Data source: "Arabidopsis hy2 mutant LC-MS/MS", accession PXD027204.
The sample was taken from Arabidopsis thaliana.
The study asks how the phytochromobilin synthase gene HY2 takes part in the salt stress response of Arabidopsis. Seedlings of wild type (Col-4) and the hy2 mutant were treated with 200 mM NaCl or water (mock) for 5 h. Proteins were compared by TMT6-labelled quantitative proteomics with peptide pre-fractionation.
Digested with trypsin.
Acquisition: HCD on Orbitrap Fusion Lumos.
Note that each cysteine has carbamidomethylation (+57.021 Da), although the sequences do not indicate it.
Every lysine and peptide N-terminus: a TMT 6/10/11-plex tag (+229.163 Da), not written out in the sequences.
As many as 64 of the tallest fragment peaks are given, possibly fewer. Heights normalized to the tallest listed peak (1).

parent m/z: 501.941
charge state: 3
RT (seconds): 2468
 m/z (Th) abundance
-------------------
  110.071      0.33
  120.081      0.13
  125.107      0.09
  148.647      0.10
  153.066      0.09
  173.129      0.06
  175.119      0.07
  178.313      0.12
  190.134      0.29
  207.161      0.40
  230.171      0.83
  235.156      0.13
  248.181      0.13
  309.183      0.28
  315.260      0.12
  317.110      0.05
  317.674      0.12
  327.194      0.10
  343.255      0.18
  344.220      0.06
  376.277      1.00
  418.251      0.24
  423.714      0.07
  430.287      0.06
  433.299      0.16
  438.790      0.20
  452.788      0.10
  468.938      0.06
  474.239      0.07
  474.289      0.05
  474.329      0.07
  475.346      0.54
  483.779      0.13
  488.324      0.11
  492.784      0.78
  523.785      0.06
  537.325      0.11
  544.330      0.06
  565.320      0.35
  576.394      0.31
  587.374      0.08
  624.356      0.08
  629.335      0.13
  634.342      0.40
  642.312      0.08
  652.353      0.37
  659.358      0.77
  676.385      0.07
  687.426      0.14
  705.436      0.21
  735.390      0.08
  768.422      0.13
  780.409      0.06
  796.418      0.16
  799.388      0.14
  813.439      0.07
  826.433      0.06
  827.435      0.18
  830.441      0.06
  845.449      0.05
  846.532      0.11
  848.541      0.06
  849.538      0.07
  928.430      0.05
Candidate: STFSM[Oxidation]ETVK 0.99
Theoretical neutral mass: 1502.8056 Da; Explained intensity: 43%; Cleavages seen: 7 of 8; Source protein: AT4g30010/F6G3_40 (At4g30010, Q9SZV4); Observed mass: 1502.801 Da; Order not fixed by the main ion series: S1-T2
Fragment matches:
Imm-F: 120.081
whole tag: 230.171
y4-H2O^2: 344.220
y1: 376.277
b2: 418.251
y2: 475.346
a3: 537.325
b3: 565.320
y3: 576.394
a4: 624.356
b4-H2O: 634.342
b4: 652.353
y4-H2O: 687.426
y4: 705.436
b5-CH4SO: 735.390
b5: 799.388
b6: 928.430